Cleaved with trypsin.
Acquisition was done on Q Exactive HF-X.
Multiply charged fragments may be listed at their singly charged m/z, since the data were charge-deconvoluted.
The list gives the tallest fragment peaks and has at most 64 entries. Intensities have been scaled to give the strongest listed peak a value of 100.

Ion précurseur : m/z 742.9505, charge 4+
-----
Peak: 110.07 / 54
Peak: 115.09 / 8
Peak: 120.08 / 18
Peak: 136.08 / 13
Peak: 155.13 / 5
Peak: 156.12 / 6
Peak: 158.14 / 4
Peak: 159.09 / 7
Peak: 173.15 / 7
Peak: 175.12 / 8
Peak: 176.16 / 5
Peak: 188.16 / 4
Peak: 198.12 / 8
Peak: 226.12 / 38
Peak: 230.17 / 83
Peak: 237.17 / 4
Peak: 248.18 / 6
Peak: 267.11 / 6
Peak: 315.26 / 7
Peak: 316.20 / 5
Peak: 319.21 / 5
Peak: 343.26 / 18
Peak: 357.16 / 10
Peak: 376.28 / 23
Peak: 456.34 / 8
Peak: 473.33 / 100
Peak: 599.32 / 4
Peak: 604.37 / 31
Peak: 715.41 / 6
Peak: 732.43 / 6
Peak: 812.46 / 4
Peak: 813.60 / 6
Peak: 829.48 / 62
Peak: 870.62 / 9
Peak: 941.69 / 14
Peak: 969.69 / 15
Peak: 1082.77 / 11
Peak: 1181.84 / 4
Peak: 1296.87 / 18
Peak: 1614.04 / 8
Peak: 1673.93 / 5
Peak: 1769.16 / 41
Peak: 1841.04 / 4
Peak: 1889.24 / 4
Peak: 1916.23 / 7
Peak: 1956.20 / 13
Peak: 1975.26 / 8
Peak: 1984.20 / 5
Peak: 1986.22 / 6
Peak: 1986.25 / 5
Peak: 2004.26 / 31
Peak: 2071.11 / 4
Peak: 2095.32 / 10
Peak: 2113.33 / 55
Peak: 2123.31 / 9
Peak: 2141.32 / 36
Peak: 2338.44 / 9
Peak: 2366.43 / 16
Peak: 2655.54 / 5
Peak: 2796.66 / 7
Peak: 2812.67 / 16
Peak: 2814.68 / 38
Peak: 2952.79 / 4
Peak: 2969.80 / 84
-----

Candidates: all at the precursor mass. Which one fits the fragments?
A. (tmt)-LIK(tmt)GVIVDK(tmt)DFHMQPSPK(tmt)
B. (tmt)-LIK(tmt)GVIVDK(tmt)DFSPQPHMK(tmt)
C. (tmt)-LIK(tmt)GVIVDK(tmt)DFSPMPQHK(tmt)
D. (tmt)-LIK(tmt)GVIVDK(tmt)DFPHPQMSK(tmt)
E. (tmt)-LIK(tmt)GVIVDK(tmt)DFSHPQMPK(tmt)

Which one? E, (tmt)-LIK(tmt)GVIVDK(tmt)DFSHPQMPK(tmt).

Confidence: almost certain
Peak identities: y1 (376.28), y2 (473.33), y2++ (237.17), y3 (604.37), y4 (732.43), y5 (829.48), b1 (343.26), b2 (456.34), b3 (813.60), b4 (870.62), b5 (969.69), b6 (1082.77), b7 (1181.84), b8 (1296.87), b10 (1769.16), b11 (1916.23), y4-NH3 (715.41), y5-NH3 (812.46), b12-NH3 (1986.22), a1 (315.26), a5 (941.69), internal PQ-CO (198.12), internal PQ (226.12), internal PQM (357.16), immonium H (110.07), immonium F (120.08), tag ion (230.17)